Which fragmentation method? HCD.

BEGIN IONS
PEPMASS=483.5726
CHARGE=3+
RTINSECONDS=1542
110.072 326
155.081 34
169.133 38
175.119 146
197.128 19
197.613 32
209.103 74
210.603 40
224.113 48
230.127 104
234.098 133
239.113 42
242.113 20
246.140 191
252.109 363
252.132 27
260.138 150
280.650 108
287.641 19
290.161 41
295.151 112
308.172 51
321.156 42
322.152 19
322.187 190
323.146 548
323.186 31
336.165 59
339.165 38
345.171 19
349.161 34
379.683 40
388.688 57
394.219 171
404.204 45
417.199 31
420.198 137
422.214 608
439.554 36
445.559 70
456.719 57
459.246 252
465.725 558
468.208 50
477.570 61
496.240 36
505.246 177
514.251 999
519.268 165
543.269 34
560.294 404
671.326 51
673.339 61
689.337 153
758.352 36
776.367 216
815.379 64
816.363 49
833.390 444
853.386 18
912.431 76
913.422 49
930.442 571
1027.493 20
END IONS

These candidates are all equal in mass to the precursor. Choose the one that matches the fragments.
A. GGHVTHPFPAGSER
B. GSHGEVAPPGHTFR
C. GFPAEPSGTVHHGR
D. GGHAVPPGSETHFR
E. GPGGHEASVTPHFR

Final answer: D, GGHAVPPGSETHFR. Compare the matched b and y ions: 7 for A, 4 for B, 1 for C, 22 for D and 5 for E.

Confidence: very strong, 99%
Marked peaks: 110.07: H immonium, 155.08: int. PG, 169.13: int. VP-CO, 175.12: y1, 197.13: int. VP, 209.10: int. HA, 224.11: a3, 230.13: y3^2, 234.10: b3-H2O, 239.11: int. TH, 242.11: int. PGS, 252.11: b3, 252.13: int. PPG, 260.14: b6^2, 280.65: y4^2, 295.15: a4, 308.17: int. HAV, 322.19: y2, 323.15: b4, 336.17: y5-H2O^2, 339.17: int. PPGS, 345.17: y5^2, 379.68: y6-H2O^2, 388.69: y6^2, 394.22: a5, 404.20: b5-H2O, 417.20: y7^2, 422.21: b5, 445.56: y12^3, 456.72: y8-H2O^2, 459.25: y3, 465.73: y8^2, 468.21: int. PPGSE, 477.57: p-H2O^3, 505.25: y9-H2O^2, 514.25: y9^2, 519.27: b6, 543.27: y4-NH3, 560.29: y4, 671.33: y5-H2O, 673.34: b8, 689.34: y5, 758.35: y6-H2O, 776.37: y6, 815.38: y7-H2O, 816.36: y7-NH3, 833.39: y7, 912.43: y8-H2O, 913.42: y8-NH3, 930.44: y8, 1027.49: y9